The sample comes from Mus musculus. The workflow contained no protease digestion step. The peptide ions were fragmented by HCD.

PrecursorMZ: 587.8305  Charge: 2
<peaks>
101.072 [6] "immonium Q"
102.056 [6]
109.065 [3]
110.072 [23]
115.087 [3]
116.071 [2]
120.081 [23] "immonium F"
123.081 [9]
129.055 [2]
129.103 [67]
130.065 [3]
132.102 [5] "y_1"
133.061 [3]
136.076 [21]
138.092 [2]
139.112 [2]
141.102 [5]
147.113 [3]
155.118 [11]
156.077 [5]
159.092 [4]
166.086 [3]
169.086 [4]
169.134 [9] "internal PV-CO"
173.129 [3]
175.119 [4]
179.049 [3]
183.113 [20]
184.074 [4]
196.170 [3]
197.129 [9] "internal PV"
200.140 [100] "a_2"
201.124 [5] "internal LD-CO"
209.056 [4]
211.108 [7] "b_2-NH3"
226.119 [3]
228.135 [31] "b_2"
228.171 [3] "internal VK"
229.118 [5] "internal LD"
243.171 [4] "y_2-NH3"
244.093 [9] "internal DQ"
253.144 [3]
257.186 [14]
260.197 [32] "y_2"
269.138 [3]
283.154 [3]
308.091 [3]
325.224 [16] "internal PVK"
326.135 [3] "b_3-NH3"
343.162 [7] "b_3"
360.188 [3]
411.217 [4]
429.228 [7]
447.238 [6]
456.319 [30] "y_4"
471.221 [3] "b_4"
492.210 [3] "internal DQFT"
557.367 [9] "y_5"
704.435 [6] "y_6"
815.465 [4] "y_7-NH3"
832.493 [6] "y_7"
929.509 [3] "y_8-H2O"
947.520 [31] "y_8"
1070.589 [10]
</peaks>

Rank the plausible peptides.
NLDQFTPVKI
Probability correct: 0.99
Other contenders: n/a

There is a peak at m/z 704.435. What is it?
m/z 704.435 is due to y_6, that is, the last 6 residues (FTPVKI), charge 1+.

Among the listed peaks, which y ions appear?
y1, y2, y4, y5, y6, y7 and y8.

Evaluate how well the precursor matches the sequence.
The calculated value is m/z 587.8270, and the resulting error is +6.0 ppm.

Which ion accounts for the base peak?
At m/z 200.140: a_2, corresponding to the first 2 residues (NL), charge 1+, minus CO.